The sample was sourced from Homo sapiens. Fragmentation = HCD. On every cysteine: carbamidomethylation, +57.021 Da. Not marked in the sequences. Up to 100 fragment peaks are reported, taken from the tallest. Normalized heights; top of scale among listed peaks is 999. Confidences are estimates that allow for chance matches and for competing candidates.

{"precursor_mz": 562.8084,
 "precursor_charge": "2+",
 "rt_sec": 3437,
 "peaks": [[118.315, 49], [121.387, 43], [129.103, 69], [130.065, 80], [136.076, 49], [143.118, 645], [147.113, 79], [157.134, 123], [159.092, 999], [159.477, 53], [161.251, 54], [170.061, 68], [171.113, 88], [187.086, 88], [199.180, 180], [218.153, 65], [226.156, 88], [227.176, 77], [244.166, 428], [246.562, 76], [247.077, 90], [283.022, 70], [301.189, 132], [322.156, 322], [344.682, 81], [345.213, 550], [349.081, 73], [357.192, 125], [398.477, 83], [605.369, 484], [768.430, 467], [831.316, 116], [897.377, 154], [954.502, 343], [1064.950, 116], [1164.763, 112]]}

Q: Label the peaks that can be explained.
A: y1 = 147.113, y2 = 244.166, y3 = 345.213, y5 = 605.369, y6 = 768.430, y7 = 954.502, b2 = 171.113, b3 = 357.192, y1-H2O = 129.103, y2-H2O = 226.156, a2 = 143.118, imm Y = 136.076, imm W = 159.092

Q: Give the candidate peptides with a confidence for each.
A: GIWYFITPK (confidence 99%)

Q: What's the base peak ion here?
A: Ion: imm W. m/z: 159.092. Corresponds to the immonium ion of tryptophan.

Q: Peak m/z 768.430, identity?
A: The m/z 768.430 peak is y6, meaning the last 6 residues (YFITPK), charge 1+.

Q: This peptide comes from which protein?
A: Sodium- and chloride-dependent glycine transporter 2 (SLC6A5, Q9Y345), residues 449 to 457.